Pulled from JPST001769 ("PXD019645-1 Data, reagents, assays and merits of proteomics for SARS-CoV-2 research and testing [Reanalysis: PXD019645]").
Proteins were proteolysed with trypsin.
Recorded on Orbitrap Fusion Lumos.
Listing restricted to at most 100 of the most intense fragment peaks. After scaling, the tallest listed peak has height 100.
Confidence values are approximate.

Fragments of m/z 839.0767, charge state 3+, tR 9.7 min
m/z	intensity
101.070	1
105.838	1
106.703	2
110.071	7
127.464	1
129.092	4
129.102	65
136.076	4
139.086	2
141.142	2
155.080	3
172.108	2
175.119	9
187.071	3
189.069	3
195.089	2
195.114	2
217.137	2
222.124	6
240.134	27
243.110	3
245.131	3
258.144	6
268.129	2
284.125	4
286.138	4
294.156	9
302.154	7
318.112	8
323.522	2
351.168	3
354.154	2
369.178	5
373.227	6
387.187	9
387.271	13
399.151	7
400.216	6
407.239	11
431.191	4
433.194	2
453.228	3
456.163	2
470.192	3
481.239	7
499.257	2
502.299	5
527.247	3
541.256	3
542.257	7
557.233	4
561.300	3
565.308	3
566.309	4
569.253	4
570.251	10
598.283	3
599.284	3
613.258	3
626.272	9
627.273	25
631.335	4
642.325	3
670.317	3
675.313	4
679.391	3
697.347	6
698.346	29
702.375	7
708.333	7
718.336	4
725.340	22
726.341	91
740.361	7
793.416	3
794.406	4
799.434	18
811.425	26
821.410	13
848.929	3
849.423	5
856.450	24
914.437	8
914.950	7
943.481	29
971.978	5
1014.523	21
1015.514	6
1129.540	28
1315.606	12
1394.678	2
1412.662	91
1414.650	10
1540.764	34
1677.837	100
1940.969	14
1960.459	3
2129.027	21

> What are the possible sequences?
EKEGMLMGVKPGEDASGPAEDLVR, probability 99%

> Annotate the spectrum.
155.080 -> PG internal; 175.119 -> y1; 187.071 -> EG internal; 189.069 -> GM internal; 217.137 -> ML-CO internal; 240.134 -> b2-H2O; 245.131 -> ML internal; 258.144 -> b2; 284.125 -> PGE internal; 302.154 -> GML internal; 318.112 -> EGM internal; 369.178 -> b3-H2O; 387.187 -> b3; 387.271 -> y3; 399.151 -> PGED internal; 400.216 -> y7++; 431.191 -> EGML internal; 433.194 -> GMLM internal; 499.257 -> y10-NH3++; 502.299 -> y4; 557.233 -> b5-H2O; 631.335 -> y5; 670.317 -> b6-H2O; 702.375 -> y6; 799.434 -> y7; 848.929 -> y17++; 849.423 -> y17++ iso1; 856.450 -> y8; 914.437 -> y18++; 943.481 -> y9; 1014.523 -> y10; 1129.540 -> y11; 1315.606 -> y13; 1412.662 -> y14; 1540.764 -> y15; 1940.969 -> y19; 2129.027 -> y21

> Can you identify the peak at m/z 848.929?
m/z 848.929 is assigned as y17++, that is, the last 17 residues (GVKPGEDASGPAEDLVR), charge 2+.

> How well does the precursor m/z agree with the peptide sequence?
The calculated m/z comes out at 839.0771, for an error of -0.5 ppm.

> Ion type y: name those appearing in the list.
y1, y3, y4, y5, y6, y7, y8, y9, y10, y11, y13, y14, y15, y17, y18, y19 and y21.

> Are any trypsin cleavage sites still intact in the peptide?
Number missed: 1, directly after K2.